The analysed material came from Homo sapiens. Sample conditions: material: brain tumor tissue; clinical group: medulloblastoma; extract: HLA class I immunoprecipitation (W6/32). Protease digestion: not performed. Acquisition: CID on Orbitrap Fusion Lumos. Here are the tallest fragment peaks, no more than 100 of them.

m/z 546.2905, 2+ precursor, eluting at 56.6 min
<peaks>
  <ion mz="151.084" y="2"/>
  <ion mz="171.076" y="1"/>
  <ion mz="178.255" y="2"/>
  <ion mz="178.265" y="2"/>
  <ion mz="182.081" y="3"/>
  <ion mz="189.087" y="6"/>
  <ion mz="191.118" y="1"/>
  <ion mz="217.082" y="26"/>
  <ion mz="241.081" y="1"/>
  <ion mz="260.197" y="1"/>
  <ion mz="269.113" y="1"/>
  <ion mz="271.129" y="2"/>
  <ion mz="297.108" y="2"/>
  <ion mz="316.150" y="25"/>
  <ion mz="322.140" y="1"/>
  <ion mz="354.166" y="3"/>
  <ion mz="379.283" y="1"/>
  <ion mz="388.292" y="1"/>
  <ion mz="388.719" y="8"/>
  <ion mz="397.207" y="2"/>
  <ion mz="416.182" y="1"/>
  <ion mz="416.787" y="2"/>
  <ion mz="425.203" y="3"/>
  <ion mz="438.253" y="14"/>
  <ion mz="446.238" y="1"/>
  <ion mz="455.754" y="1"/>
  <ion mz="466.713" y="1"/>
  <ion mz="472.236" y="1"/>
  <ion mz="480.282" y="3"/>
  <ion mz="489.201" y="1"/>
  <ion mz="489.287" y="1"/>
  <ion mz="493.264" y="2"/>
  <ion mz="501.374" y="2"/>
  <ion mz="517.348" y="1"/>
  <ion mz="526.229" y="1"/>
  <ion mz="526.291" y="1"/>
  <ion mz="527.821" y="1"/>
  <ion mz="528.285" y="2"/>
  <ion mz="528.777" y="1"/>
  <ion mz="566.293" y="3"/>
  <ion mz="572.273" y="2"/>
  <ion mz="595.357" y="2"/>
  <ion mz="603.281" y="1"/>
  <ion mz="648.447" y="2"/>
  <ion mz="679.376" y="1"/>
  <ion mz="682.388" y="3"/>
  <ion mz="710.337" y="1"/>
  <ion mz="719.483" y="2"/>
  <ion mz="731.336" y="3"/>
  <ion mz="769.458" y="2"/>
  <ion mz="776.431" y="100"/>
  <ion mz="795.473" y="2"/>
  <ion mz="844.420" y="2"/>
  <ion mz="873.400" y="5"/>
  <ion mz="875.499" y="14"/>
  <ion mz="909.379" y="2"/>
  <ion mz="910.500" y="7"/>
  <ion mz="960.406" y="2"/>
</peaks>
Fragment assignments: 182.08: y1, 297.11: y2, 566.29: y4, 679.38: y5, 776.43: y6, 388.72: y6²⁺, 875.50: y7, 438.25: y7²⁺, 217.08: b2, 316.15: b3, 526.29: b5, 682.39: b6, 795.47: b7, 910.50: b8, 455.75: b8²⁺, 189.09: a2, 595.36: internal PIRLD
Sequences that fit:
  SEVPIRLDY [0.99]
Matched intensity: 75%; From protein: Autophagy-related protein 2 homolog B (ATG2B, Q96BY7); Measured neutral mass: 1090.566 Da; Order taken from the database: S1-E2
Likely co-fragmented peptide: EEIAFLKKL, 2+, precursor 545.83. Ions: 260.20: y2, 388.29: y3, 501.37: y4, 648.45: y5, 719.48: y6